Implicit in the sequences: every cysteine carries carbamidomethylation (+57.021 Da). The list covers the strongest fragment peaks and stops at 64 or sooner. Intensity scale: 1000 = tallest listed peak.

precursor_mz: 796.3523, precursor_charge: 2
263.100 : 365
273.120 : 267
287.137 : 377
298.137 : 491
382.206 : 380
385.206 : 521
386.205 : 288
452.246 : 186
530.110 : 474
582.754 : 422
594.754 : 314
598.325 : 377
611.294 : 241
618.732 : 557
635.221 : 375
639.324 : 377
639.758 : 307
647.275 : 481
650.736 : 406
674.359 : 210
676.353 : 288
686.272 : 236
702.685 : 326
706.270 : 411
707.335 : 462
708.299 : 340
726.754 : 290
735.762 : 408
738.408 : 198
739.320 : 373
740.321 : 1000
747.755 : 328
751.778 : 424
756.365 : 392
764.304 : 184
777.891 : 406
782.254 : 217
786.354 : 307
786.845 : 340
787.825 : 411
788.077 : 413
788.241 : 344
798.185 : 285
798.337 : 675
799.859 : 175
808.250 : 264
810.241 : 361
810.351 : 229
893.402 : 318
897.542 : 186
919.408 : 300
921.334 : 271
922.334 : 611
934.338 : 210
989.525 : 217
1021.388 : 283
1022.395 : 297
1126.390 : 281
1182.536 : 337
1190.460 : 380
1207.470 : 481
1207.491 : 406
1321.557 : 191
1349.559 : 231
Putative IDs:
1) AY[+79.9663]Y[+79.9663]HLLEQVAPK (probable)
Modifications: phosphorylation on Y2 and phosphorylation on Y3 | Chemical formula: C68H104N16O24P2 | Calculated monoisotopic mass: 1590.6885 Da | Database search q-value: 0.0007 | Protein: Plastin-2 (LCP1, P13796) | Taxon: Homo sapiens | Order not fixed by the main ion series: A1-Y2, Y3-H4, E7-K12
Matched peaks: 897.542 [y8], 639.324 [y10++], 808.250 [b5], 921.334 [b6], 530.110 [a3], 787.825 [precursor-NH3++]

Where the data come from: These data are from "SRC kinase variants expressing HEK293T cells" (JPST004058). This one is from Homo sapiens. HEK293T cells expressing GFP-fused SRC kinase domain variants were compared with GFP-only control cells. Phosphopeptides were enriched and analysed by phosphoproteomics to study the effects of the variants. Experimental condition: strain: HEK293T; material: cell lysate; extract: TiO2 phosphopeptide enrichment. Digestion enzyme: trypsin.